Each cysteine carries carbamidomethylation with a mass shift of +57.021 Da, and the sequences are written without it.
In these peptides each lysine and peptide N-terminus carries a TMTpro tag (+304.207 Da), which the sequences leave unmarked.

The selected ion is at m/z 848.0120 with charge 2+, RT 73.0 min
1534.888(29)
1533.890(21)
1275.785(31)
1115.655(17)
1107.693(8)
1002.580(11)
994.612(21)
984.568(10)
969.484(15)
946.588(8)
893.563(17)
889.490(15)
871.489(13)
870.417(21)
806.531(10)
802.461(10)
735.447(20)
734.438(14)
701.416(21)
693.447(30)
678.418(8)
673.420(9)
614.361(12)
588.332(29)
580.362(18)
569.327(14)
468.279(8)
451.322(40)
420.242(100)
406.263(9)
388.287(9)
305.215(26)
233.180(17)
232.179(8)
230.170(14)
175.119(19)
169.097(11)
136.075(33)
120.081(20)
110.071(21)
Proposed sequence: DPAITSILEK, high, 99%
Elemental formula: C64[13C]14H133N13[15N]4O23; Calculated monoisotopic mass: 1694.0111 Da; Mass error: -1.0 ppm; Bond coverage: 8 of 9; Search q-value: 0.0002; Source protein: Carboxypeptidase A4 (CPA4, Q9UI42); Species: Homo sapiens; Stretches of unproven order: P2-A3
Assignments: 451.322 y1 +K, 580.362 y2 +E, 693.447 y3 +L, 806.531 y4 +I, 893.563 y5 +S, 994.612 y6 +T, 1107.693 y7 +I, 1275.785 y9 +PA, 420.242 b1 +D, 588.332 b3 +PA, 701.416 b4 +I, 802.461 b5 +T, 889.490 b6 +S, 1002.580 b7 +I, 1115.655 b8 +L, 871.489 b6-H2O, 984.568 b7-H2O, 673.420 a4, 169.097 internal PA, 305.215 intact tag

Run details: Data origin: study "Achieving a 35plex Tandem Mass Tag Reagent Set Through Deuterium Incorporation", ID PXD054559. The sample was prepared from Homo sapiens. Experimental condition: material: cells. Enzyme used for proteolysis: trypsin. MS2 fragmentation method: HCD.